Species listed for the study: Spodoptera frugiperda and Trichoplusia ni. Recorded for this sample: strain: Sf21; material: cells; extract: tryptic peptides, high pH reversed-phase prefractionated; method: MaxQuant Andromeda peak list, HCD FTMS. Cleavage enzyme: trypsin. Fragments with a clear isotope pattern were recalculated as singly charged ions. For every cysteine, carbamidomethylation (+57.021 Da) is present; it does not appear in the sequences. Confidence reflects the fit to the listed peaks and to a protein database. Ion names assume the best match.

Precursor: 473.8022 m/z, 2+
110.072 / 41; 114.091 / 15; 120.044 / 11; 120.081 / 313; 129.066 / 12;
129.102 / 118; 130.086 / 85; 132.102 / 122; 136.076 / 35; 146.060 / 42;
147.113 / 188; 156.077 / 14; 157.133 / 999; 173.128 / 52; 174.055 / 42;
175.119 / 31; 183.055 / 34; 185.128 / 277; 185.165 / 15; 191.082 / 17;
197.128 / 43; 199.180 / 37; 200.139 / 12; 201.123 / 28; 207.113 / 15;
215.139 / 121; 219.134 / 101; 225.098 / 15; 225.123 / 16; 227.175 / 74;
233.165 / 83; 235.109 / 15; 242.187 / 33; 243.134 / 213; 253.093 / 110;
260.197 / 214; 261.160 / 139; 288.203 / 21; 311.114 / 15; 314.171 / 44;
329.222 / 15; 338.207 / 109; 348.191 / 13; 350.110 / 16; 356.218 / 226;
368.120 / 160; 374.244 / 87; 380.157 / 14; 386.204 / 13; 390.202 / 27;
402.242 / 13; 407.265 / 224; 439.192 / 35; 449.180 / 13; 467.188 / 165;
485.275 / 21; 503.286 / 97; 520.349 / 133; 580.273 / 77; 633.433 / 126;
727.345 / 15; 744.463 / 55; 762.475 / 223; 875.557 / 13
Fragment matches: 147.113: y1 +K; 260.197: y2 +L; 407.265: y3 +F; 520.349: y4 +L; 633.433: y5 +I; 762.475: y6 +E; 875.557: y7 +L; 185.128: b2 +AL; 314.171: b3 +E; 129.102: y1-18; 130.086: y1-17; 242.187: y2-18; 744.463: y6-18; 157.133: a2; 199.180: int IL-28; 215.139: int LE-28; 225.123: int LE-18; 227.175: int IL; 233.165: int LF-28; 243.134: int LE; 261.160: int LF; 338.207: int LEI-18; 356.218: int LEI; 374.244: int ILF; 503.286: int EILF; 120.081: immonium F
Leading candidate: ALEILFLK, 0.75; IAELLFIK, 0.25